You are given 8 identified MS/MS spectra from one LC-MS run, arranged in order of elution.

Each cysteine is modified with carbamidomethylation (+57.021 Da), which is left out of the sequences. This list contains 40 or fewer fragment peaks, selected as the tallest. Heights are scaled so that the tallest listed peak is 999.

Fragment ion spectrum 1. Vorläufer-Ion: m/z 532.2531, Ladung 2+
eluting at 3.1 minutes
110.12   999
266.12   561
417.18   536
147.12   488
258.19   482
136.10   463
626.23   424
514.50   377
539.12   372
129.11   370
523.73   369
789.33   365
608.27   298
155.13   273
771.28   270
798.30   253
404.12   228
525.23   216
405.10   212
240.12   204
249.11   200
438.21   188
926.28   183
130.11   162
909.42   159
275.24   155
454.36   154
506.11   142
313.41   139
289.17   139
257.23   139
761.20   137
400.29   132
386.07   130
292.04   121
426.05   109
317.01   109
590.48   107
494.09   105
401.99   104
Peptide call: HQCISYQK, 99%
Annotation:
b2 266.12
y1 147.12
immonium Y 136.10
b5 626.23
b4 539.12
y1-H2O 129.11
b6 789.33
b5-H2O 608.27
b6-H2O 771.28
y6 798.30
y4 525.23
b2-NH3 249.11
y3 438.21
y7 926.28
y7-NH3 909.42
y2 275.24
b3 426.05

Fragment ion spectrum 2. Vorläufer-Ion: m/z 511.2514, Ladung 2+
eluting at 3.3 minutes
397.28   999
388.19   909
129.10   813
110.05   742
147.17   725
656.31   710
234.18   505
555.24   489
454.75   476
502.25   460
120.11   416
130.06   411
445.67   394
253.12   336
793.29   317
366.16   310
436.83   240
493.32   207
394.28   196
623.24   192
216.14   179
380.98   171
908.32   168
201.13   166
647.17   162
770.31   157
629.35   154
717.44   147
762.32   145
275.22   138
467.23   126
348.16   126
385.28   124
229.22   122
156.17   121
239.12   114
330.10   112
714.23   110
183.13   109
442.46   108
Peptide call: LDHTSSFSK, 99%
Annotation:
y7^2 397.28
y1-H2O 129.10
immonium H 110.05
y1 147.17
y6 656.31
y2 234.18
y5 555.24
y8^2 454.75
p-H2O^2 502.25
immonium F 120.11
y7 793.29
b3 366.16
b6-H2O 623.24
y2-H2O 216.14
y3 380.98
y8 908.32
a2 201.13
b7-H2O 770.31
b4 467.23
b3-H2O 348.16
b2 229.22

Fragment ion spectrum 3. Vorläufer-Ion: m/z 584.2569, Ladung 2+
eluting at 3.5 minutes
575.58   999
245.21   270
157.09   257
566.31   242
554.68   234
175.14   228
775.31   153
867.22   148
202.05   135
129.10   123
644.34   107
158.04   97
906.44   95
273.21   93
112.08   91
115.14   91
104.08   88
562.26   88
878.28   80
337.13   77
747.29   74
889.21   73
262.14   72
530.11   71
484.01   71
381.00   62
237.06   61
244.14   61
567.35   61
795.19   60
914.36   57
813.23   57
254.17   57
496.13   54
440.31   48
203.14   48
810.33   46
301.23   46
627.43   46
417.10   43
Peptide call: RPTECMMSR, 99%
Annotation:
p-H2O^2 575.58
y2-NH3 245.21
y1-H2O 157.09
y1 175.14
b6 775.31
a1 129.10
b5 644.34
b7 906.44
immonium M 104.08
a7 878.28
b3-H2O 337.13
a6 747.29
y2 262.14
b2-NH3 237.06
y2-H2O 244.14
y7 914.36
y6 813.23
b2 254.17

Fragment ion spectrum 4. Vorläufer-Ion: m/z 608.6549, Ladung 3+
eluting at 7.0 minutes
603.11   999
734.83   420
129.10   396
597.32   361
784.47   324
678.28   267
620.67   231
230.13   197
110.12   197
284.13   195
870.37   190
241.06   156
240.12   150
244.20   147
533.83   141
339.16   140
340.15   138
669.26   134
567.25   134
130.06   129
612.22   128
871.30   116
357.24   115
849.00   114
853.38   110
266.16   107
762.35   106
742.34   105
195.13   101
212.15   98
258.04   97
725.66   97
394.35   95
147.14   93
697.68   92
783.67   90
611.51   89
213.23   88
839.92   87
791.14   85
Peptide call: QEVIDKLKEEAEQHK, 99%
Annotation:
y12^2 734.83
y1-H2O 129.10
y11^2 678.28
y10^2 620.67
a2 230.13
immonium H 110.12
y2 284.13
y7 870.37
b2-NH3 241.06
b2-H2O 240.12
b3-H2O 339.16
b5-H2O 567.25
y5 612.22
y7 13C 871.30
b3 or b6^2 357.24
y2-H2O 266.16
b2 258.04
y1 147.14

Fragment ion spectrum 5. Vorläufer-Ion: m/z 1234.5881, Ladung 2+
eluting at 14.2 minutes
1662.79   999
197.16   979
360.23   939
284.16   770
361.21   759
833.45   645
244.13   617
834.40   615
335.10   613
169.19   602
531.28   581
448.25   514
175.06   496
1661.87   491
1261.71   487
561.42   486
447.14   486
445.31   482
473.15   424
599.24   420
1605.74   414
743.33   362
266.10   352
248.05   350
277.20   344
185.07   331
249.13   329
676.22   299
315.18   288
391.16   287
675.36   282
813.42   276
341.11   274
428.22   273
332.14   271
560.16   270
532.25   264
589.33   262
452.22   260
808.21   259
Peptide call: SCSPVYLGGSSIPCGIGTNISWR, 90%
Annotation:
y7 833.45
b3 335.10
b5 531.28
y3 448.25
y1 175.06
y16 1661.87
y4 561.42
b2 248.05
b6-H2O 676.22
y5 675.36
b5 13C 532.25

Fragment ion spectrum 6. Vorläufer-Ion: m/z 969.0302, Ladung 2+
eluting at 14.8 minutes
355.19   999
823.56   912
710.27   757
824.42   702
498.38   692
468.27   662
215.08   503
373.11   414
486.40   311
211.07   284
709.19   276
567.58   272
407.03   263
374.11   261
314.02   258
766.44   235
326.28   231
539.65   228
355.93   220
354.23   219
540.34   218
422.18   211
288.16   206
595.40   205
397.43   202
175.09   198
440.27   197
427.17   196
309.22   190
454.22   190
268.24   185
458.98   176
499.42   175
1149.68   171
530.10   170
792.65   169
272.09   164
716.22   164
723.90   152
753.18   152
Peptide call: SALTLVM(ox)GPLDNPNPILR, 90%
Annotation:
b4-H2O 355.19
y7 823.56
y4 498.38
b5-H2O 468.27
b4 373.11
b5 486.40
y6 709.19
y2 288.16
y5-NH3 595.40
y1 175.09
y4 13C 499.42
b3 272.09

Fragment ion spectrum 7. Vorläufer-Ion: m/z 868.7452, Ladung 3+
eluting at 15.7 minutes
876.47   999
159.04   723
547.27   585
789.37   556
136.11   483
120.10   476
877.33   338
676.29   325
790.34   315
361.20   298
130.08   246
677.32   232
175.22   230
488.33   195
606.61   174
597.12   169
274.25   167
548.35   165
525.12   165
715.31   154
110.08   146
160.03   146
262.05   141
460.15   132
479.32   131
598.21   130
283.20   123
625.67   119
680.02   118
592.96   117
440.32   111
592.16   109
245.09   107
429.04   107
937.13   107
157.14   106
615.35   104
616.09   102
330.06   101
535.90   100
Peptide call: SGEYLHNCSYFALWSLESVVSR, 99%
Annotation:
y8 876.47
immonium W 159.04
y5 547.27
y7 789.37
immonium Y 136.11
immonium F 120.10
y8 13C 877.33
y6 676.29
y7 13C 790.34
y3 361.20
y1 175.22
y5^2 or b3 274.25
y5 13C 548.35
b9^2 525.12
b12^2 715.31
immonium H 110.08
y2 262.05
y4 460.15
b11^2 680.02
y2-NH3 245.09
y1-H2O 157.14

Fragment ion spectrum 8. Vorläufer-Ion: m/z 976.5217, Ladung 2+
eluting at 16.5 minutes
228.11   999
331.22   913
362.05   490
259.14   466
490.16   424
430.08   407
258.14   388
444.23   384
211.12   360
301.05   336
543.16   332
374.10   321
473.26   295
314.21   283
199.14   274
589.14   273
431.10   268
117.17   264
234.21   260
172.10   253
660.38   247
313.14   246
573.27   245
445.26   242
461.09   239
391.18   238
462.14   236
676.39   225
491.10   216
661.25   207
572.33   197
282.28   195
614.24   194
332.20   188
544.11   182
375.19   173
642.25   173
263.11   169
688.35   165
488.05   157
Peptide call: VQFDVVVSAFSLSELPSK, 99%
Annotation:
b2 228.11
y3 331.22
b4 490.16
y4 444.23
b2-NH3 211.12
b4-NH3 473.26
b5 589.14
y2 234.21
y6 or a6 660.38
y3-H2O 313.14
y5 573.27
b5-NH3 572.33
b3 375.19
b6 688.35

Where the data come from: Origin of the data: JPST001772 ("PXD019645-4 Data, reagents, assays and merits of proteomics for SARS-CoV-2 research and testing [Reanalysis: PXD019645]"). The digest was prepared with trypsin. The peptides were measured on Orbitrap Fusion Lumos. Low-resolution MS/MS; allow 0.5 m/z on fragment masses.